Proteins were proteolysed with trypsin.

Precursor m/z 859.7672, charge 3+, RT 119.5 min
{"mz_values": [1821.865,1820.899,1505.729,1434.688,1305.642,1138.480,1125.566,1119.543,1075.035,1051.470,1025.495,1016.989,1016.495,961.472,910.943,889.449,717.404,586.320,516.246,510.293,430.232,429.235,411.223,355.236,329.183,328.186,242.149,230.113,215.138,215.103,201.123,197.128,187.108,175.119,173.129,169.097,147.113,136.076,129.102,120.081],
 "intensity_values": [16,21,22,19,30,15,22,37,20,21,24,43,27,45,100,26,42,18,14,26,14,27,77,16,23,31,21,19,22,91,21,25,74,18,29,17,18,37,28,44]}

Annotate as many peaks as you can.
imm(F) 120.08, y1-H2O 129.10, y1 147.11, PA internal 169.10, TV-CO internal 173.13, a2 187.11, IT-H2O internal 197.13, TV internal 201.12, b2 215.10, IT internal 215.14, QT internal 230.11, b3 328.19, TVQ internal 329.18, b4-H2O 411.22, b4 429.24, TVQT internal 430.23, b5-H2O 510.29, PAFAE internal 516.25, y5 717.40, y7 889.45, y16++ 910.94, y17++ 961.47, y18-H2O++ 1016.50, y18-NH3++ 1016.99, y18++ 1025.50, y19++ 1075.04, y9 1119.54, y20++ 1125.57, y11 1305.64, y12 1434.69, y13 1505.73, y16 1820.90

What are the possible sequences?
DVITVQTPAFAESVTEGDVRWEK
Posterior probability: 0.99
Could also be: n/a

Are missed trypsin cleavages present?
1 missed, following R20.

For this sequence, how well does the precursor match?
Using the theoretical m/z of 859.7659, one obtains an error of +1.5 ppm.

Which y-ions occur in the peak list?
y1, y5, y7, y9, y11, y12, y13, y16, y17, y18, y19 and y20.

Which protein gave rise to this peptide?
Dihydrolipoyllysine-residue succinyltransferase component of 2-oxoglutarate dehydrogenase complex, mitochondrial (Dlst, Q9D2G2), residues 70 to 92.